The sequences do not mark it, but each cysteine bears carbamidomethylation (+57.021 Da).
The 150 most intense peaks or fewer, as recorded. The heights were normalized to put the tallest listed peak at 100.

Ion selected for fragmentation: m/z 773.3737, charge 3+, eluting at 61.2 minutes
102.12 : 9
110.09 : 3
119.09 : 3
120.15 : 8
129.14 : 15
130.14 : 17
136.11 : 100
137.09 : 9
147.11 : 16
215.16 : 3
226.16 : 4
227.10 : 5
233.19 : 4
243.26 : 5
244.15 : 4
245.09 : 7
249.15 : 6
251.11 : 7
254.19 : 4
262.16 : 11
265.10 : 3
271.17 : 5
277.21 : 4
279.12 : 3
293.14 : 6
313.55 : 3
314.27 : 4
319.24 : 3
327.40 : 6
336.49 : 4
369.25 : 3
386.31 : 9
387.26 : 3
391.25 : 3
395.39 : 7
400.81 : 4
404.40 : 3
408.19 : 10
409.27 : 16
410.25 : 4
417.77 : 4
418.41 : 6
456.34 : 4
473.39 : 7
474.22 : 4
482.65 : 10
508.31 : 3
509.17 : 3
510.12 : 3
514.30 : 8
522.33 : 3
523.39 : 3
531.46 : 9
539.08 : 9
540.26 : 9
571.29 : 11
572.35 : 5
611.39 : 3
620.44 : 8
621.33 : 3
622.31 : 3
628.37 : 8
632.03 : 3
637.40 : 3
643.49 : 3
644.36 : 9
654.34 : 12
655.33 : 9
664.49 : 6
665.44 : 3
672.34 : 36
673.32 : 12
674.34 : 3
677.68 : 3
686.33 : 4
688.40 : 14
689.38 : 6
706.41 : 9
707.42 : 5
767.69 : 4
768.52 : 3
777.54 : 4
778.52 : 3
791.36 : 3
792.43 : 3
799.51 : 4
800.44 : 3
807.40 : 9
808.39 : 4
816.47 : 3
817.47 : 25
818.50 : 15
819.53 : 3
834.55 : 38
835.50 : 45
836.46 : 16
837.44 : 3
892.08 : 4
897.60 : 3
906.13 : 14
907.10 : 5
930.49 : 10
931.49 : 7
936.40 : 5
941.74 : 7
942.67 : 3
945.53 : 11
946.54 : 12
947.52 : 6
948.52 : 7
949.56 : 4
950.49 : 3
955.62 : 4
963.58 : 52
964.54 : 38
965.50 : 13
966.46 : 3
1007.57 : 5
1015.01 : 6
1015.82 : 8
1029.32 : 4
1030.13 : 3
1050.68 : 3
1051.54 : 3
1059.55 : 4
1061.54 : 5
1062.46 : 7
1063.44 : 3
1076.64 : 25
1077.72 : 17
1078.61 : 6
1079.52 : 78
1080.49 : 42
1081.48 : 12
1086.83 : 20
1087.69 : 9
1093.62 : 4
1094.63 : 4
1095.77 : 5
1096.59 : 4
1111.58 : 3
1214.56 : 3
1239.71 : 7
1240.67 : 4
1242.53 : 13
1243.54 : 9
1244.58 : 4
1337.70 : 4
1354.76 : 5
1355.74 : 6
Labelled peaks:
y1 +K 147.11
y2 +D 262.16
y3 +F 409.27
y4 +V 508.31
y5 +R 664.49
y6 +L 777.54
y7 +G 834.55
y8 +E 963.58
y9 +L 1076.64
y9++ 539.08
y10 +Y 1239.71
y11 +D 1354.76
b2 +NR 271.17
b3 +D 386.31
b4 +Q 514.30
b5 +G 571.29
b6 +T 672.34
b7 +Y 835.50
b9 +ED 1079.52
b10 +Y 1242.53
b15++ 906.13
b18++ +VFD 1086.83
y1-H2O 129.14
y1-NH3 130.14
y3-H2O 391.25
y8-H2O 945.53
b2-NH3 254.19
b3-NH3 369.25
b6-H2O 654.34
b9-H2O++ 531.46
a6 644.36
a7 807.40
b8++ or y8++ 482.65
y7-NH3 or b7-H2O 817.47
immonium F 120.15
immonium Y 136.11
b3 isotope 387.26
y3 isotope 410.25
b5 isotope 572.35
y5 isotope 665.44
b6 isotope 673.32
y6 isotope 778.52
b7 isotope 836.46
y9 isotope 1077.72
b9 isotope 1080.49
y10 isotope 1240.67
b10 isotope 1243.54
Assignment: NRDQGTYEDYLEGLRVFDK, probability 0.99
Modified residues: none | Backbone bonds with an ion: 17 of 18 | Protein match: Myosin light chain 6B (Myl6b, Q8CI43) | Measured neutral mass: 2317.099 Da | Stretches of unproven order: N1-R2

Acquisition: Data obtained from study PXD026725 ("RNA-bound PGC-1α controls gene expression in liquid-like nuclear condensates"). The sample originates from Mus musculus. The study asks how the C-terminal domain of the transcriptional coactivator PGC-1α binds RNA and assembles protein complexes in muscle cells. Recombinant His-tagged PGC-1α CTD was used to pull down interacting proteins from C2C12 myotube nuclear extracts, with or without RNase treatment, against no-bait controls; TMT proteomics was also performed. Protease: trypsin. Fragments were measured at unit resolution, so match them within 0.5 m/z.